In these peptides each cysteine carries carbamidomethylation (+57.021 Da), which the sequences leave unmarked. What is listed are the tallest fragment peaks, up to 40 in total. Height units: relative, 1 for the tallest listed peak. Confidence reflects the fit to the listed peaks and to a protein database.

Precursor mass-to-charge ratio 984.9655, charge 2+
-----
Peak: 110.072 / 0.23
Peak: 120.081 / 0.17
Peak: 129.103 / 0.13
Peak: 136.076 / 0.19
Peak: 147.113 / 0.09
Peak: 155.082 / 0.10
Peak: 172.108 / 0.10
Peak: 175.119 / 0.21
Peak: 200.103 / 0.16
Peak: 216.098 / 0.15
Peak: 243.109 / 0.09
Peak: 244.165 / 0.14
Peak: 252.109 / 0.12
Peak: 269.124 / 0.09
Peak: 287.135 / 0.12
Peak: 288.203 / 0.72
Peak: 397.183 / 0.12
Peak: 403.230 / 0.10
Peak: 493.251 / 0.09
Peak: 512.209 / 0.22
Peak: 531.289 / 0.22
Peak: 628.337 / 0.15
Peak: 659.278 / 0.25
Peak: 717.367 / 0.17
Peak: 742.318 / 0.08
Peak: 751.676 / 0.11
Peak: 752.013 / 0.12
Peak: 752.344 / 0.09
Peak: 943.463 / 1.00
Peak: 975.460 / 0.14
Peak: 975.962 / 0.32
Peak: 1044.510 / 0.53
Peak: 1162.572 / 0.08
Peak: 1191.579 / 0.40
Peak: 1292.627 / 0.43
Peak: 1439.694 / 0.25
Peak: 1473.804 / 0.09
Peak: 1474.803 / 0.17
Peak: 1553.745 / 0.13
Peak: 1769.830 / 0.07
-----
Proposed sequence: QASQNFTFTPEWGADLR isolated at M+1
Conf.: probable
Alternatives: none close
Formula: C88H126N24O28
Calculated mass: 1966.9173 Da
From protein: Asparaginyl-tRNA synthetase (NARS2, Q96I59)
Neutral mass: 1967.916 Da (M+1 peak)
Order not shown by the fragments: Q1-A2, P10-E11, G13-A14
Identified fragments: 120.081 [immonium F]; 172.108 [a2]; 175.119 [y1]; 200.103 [b2]; 216.098 [internal-SQ]; 243.109 [internal-QN]; 269.124 [b3-H2O]; 287.135 [b3]; 288.203 [y2]; 397.183 [b4-H2O]; 403.230 [y3]; 512.209 [b5-NH3]; 531.289 [y5]; 659.278 [b6-NH3]; 717.367 [y6]; 943.463 [y8]; 975.460 [prec-H2O^2]; 975.962 [prec-NH3^2]; 1044.510 [y9]; 1191.579 [y10]; 1292.627 [y11]; 1439.694 [y12]; 1553.745 [y13]

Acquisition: Taxon: Homo sapiens. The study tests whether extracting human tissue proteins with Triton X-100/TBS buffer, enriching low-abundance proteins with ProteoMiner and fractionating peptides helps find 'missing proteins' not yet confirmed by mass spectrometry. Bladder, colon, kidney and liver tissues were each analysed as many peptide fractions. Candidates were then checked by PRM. Sample details: material: kidney tissue; method: LC-MS/MS, Q Exactive HF. The protease here was trypsin. How were the ions fragmented? By HCD.